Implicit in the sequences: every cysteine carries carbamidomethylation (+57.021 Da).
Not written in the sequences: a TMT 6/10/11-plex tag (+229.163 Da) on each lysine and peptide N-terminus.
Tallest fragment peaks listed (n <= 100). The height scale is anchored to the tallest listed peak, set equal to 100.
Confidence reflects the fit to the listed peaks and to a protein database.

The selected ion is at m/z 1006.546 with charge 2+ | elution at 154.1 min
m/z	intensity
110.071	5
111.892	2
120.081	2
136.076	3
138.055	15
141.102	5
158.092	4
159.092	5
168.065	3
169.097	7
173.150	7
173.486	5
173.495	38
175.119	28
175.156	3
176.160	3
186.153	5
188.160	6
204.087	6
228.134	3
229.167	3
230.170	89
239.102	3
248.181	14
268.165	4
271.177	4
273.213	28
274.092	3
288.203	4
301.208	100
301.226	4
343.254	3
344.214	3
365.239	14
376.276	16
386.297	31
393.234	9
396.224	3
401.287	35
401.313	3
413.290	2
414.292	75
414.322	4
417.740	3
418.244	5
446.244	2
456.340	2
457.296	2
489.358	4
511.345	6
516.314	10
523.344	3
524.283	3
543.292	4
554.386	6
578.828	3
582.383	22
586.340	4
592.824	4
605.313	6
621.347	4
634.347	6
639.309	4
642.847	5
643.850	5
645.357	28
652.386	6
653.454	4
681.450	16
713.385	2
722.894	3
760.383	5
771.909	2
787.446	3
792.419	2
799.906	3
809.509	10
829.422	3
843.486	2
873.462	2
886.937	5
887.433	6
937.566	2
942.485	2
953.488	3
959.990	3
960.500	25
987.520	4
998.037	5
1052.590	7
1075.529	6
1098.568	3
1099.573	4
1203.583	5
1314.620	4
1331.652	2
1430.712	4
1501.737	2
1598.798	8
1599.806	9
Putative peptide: ALPAVQQDSLDEDLIR
Reliability: 99%
From protein: Ubiquitin-like modifier-activating enzyme 1 (UBA1, A0A0B8RZ10)
Protein positions: 369-384
Taxon: Sus scrofa
Fragment assignments:
301.208,b1
230.170,cleaved tag
414.292,b2
401.287,y3
386.297,a2
645.357,y5
175.119,y1
273.213,a1
960.500,y8
582.383,b4
681.450,b5
516.314,y4
809.509,b6
1599.806,y14 M+1
1598.798,y14
169.097,int. PA
1052.590,b8
511.345,b3
1075.529,y9
554.386,a4
998.037,precursor-NH3++
760.383,y6
141.102,int. PA-CO
1203.583,y10
288.203,y2
1314.620,y11-NH3
268.165,int. PAV
653.454,a5
271.177,y2-NH3
639.309,int. PAVQQD
1430.712,y12
158.092,y1-NH3
799.906,y14++
228.134,int. VQ
396.224,int. PAVQ
524.283,int. PAVQQ
873.462,y7
937.566,b7
1501.737,y13
942.485,y8-H2O
1331.652,y11

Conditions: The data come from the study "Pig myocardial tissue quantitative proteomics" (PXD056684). Material from Sus scrofa domesticus was analysed. Recorded for this sample: strain: Large White; material: myocardial tissue. Protease: trypsin. MS instrument: Orbitrap Fusion | fragmentation: HCD.